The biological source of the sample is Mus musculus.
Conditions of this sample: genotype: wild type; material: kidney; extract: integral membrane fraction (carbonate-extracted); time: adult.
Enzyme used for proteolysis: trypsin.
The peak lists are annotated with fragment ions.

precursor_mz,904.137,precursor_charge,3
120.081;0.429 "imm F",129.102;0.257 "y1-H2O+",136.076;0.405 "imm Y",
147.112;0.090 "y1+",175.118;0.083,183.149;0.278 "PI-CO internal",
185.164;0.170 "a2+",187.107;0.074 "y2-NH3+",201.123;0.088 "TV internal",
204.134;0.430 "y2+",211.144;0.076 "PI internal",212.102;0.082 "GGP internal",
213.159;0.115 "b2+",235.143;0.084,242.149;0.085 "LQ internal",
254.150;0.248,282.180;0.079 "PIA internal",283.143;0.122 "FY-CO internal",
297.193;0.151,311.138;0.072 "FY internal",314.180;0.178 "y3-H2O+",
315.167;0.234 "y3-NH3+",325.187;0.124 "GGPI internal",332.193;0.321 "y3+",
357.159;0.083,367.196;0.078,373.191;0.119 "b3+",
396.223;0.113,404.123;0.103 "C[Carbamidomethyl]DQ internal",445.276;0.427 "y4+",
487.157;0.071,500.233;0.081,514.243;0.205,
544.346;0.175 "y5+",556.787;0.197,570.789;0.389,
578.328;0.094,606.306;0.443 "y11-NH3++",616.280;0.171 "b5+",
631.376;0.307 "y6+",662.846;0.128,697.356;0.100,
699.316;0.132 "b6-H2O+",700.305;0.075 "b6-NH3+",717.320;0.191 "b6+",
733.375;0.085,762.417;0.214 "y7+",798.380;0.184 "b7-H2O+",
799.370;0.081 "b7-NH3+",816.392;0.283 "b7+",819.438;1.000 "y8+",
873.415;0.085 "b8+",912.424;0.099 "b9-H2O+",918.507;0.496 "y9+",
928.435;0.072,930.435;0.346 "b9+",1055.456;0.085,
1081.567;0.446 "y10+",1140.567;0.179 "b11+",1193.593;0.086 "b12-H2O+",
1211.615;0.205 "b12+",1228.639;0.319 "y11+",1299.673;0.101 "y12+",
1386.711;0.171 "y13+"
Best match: VLC[Carbamidomethyl]DQTVGGPIALSAFYVGMSVLQGK
Reliability: near certain, 99%
Could also be: none
Modified residues: carbamidomethylation on C3
Formula: C121H196N30O36S2
Monoisotopic mass: 2709.3870 Da
Share of listed intensity explained: 81%
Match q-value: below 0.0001
From protein: Mpv17-like protein (Mpv17l, Q99MS3)
Position in protein: 86-111
Species: Mus musculus
Neutral mass: 2709.389 Da
Residues the ladder does not order: V1-L2, D4-Q5, P10-I11